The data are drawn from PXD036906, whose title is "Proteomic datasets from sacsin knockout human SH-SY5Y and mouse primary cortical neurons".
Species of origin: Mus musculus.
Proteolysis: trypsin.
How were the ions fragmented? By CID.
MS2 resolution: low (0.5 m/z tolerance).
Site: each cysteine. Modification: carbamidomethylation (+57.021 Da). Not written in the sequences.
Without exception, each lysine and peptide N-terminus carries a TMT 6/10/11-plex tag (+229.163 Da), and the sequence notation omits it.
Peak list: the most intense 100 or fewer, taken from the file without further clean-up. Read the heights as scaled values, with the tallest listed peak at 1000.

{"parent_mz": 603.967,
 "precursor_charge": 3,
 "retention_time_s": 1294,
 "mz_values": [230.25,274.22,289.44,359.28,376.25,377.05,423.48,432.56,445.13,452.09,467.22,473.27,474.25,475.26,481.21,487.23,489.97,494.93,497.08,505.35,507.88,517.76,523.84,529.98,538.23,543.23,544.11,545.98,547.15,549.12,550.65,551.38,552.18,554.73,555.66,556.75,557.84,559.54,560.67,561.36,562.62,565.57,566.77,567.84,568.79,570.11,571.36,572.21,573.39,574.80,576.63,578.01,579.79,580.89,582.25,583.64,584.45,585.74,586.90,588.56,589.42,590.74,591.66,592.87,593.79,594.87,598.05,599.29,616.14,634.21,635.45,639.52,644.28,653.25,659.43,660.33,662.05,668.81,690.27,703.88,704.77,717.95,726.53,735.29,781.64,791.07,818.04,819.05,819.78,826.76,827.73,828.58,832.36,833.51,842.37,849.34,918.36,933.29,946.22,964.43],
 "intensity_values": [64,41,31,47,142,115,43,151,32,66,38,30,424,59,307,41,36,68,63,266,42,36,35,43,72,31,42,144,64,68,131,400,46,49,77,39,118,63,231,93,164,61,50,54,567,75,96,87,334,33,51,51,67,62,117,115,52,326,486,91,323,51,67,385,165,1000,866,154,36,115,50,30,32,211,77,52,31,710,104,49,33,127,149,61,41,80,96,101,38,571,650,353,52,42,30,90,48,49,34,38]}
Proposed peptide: EDSERDNTEEK (0.99)
Modifications: only the fixed ones
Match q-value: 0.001
From protein: WW domain-binding protein 11 (Wbp11, Q923D5)
Organism: Mus musculus
Measured neutral mass: 1808.879 Da
Residues the ladder does not order: N7-T8
Labelled peaks: 376.25 -> y1, 474.25 -> b2, 475.26 -> b2 iso1, 481.21 -> b6^2, 505.35 -> y2, 560.67 -> y7^2, 561.36 -> b3, 598.05 -> precursor-H2O^3, 634.21 -> y3, 653.25 -> b9^2, 668.81 -> y9^2, 690.27 -> b4, 726.53 -> y10^2, 849.34 -> y5, 964.43 -> y6